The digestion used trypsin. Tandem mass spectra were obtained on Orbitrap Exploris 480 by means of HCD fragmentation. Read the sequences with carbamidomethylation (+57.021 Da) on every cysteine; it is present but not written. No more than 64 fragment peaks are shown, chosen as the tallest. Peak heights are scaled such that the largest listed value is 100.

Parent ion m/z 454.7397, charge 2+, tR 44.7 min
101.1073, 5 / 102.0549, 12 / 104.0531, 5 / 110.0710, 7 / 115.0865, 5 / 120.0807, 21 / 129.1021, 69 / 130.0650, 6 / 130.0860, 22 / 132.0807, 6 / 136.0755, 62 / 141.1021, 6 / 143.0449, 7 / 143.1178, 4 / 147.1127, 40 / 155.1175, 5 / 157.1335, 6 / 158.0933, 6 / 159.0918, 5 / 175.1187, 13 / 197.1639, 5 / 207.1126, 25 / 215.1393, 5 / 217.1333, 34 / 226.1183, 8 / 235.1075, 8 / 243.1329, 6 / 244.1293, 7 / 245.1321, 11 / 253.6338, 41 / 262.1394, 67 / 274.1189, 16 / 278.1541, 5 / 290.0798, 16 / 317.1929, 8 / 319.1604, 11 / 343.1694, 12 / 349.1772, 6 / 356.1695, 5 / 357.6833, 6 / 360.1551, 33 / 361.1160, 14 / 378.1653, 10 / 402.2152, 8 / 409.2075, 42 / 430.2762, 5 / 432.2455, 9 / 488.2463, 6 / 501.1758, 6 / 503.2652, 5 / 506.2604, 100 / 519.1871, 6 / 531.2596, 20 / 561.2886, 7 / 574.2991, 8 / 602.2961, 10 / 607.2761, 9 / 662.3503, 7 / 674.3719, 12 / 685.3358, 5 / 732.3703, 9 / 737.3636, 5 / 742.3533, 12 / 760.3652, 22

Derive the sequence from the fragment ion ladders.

The neutral mass is 907.465 Da for the 2+ precursor at m/z 454.7397.

The y series goes from the C-terminus, and its starting value is water plus a proton (19.018):
y1 147.1127: +128.0949 = K
y2 262.1394: +115.0267 = D
y3 319.1604: +57.0210 = G
y4 432.2455: +113.0851 = L/I
y5 561.2886: +129.0431 = E
y6 674.3719: +113.0833 = L/I
Subtracting the last y ion from MH+: 234.10 = possibly A + Y, or F + S, or H + P

The steps fix [gap 234.10]LELGDK, where a mass stands for residues that they leave open. L = Leu or Ile.

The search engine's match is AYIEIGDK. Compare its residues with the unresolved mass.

AY accounts for the 234.10 gap (calc. 234.100).
The peptide's calculated mass is 907.465 Da.

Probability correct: 0.99
Peak identities:
| m/z | ion |
|---|---|
| 101.1073 | imm(K) |
| 102.0549 | imm(E) |
| 129.1021 | y1-H2O |
| 130.0860 | y1-NH3 |
| 136.0755 | imm(Y) |
| 147.1127 | y1 |
| 207.1126 | a2 |
| 235.1075 | b2 |
| 244.1293 | y2-H2O |
| 262.1394 | y2 |
| 319.1604 | y3 |
| 432.2455 | y4 |
| 561.2886 | y5 |
| 674.3719 | y6 |